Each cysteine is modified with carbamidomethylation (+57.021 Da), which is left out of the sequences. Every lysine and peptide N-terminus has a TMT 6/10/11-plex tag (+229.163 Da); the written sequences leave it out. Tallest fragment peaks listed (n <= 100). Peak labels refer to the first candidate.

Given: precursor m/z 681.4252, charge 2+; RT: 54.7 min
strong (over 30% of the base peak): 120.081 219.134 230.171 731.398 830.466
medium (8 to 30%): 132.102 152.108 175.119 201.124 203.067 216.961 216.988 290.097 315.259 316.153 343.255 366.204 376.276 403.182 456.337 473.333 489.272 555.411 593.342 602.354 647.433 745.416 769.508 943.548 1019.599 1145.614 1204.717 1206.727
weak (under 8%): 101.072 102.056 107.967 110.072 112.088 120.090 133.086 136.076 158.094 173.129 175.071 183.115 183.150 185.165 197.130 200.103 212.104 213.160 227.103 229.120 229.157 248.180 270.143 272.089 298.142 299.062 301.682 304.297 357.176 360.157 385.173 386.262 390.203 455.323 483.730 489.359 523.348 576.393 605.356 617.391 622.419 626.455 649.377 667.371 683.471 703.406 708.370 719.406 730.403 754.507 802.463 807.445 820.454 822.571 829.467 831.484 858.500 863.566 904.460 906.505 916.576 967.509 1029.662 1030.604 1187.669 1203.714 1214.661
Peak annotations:
m/z 175.12: y1
m/z 593.34: y5
m/z 708.37: y6
m/z 807.45: y7
m/z 906.51: y8
m/z 1019.60: y9
m/z 343.26: b1
m/z 456.34: b2
m/z 555.41: b3
m/z 769.51: b5
m/z 916.58: b6
m/z 1029.66: b7
m/z 158.09: y1-17
m/z 315.26: a1
m/z 112.09: imm(R-17)
m/z 120.08: imm(F)
m/z 230.17: intact tag
Likeliest peptide: ILVVDFLTGR
Probability: 99%
PTMs: only the fixed ones; Elemental formula: C61[13C]4H109N14[15N]O16; Matched intensity: 22%; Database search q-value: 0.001; Order not shown by the fragments: T8-G9

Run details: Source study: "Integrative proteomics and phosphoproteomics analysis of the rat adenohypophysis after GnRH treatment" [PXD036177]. The sample originates from Rattus norvegicus. The proteins were cleaved with trypsin. The fragmentation method was HCD, and the measurements were made on Q Exactive HF.